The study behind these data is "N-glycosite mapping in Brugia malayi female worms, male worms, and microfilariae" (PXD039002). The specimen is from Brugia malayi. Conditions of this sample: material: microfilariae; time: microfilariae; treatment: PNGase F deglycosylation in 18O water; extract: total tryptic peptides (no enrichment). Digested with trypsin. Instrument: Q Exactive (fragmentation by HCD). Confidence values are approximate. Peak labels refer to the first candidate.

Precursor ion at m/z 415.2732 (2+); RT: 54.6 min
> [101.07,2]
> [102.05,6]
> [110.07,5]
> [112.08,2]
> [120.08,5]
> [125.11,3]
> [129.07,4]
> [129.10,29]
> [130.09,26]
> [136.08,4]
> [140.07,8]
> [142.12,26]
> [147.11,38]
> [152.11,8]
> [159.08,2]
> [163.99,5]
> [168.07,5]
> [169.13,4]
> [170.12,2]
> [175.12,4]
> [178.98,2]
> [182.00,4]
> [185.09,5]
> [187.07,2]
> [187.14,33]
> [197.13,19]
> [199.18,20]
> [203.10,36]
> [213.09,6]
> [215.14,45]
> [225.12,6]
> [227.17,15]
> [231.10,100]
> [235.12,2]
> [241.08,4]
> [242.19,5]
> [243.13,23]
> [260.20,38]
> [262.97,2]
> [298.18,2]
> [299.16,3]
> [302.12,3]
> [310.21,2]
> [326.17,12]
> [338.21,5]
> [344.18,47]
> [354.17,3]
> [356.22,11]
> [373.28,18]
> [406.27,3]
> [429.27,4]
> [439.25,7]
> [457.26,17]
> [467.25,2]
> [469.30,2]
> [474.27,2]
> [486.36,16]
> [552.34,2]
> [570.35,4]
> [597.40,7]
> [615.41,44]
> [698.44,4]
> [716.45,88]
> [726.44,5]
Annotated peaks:
ion	m/z
y1 +K	147.11
y2 +L	260.20
y3 +L	373.28
y4 +I	486.36
y5 +E	615.41
y6 +T	716.45
b2 +IT	215.14
b3 +E	344.18
b4 +I	457.26
b5 +L	570.35
y1-H2O	129.10
y1-NH3	130.09
y2-H2O	242.19
y5-H2O	597.40
y6-H2O	698.44
b2-H2O	197.13
b3-H2O	326.17
b4-H2O	439.25
b5-H2O	552.34
a2	187.14
a4	429.27
precursor-H2O²⁺	406.27
int IL-CO	199.18
int TE-CO	203.10
int TE-H2O	213.09
int EI-H2O	225.12
int IL	227.17
int TE	231.10
int EI	243.13
int EIL-H2O	338.21
int EIL	356.22
int EILL	469.30
immonium E	102.05
Suggested sequence: ITEILLK
Chance of being right: 0.80
Alternatives: ITELLLK (confidence 0.15)
The I/L forms fit the peaks equally well.
Neutral mass: 828.532 Da